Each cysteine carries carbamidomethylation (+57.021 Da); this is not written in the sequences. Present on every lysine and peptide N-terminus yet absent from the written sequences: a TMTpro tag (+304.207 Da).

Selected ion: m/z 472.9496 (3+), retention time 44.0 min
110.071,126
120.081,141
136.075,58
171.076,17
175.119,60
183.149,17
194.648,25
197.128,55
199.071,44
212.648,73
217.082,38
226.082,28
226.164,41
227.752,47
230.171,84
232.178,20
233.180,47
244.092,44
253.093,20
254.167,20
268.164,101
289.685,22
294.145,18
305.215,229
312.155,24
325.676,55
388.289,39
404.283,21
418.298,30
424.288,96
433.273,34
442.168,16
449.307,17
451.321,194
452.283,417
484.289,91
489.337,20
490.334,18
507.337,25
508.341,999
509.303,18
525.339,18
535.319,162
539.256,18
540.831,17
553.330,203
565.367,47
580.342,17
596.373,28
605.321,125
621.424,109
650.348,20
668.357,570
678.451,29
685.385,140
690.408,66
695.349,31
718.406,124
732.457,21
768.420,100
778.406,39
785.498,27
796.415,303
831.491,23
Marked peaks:
120.081: imm. F
199.071: int TD-18
217.082: int TD
226.164: y1(2+)
244.092: int DQ
305.215: intact tag
424.288: a1
451.321: y1
452.283: b1
490.334: y2-18
508.341: y2
525.339: a2
535.319: b2-18
553.330: b2
621.424: y3
650.348: b3-18
668.357: b3
732.457: y4-17
768.420: a4
778.406: b4-18
796.415: b4
Proposed sequence: FTDQLGK [0.98]
Calculated mass: 1415.8270 Da
Matched intensity: 66%
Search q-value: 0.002
Neutral mass: 1415.827 Da
Stretches of unproven order: none

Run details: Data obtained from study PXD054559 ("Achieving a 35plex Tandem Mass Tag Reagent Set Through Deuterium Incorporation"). This sample is of Homo sapiens origin. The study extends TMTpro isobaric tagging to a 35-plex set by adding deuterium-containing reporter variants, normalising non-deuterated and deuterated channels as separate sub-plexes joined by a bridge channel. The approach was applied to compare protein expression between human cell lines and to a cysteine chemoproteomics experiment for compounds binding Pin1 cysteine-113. Experimental condition: material: cells. Digested with trypsin. The spectra were recorded with HCD fragmentation.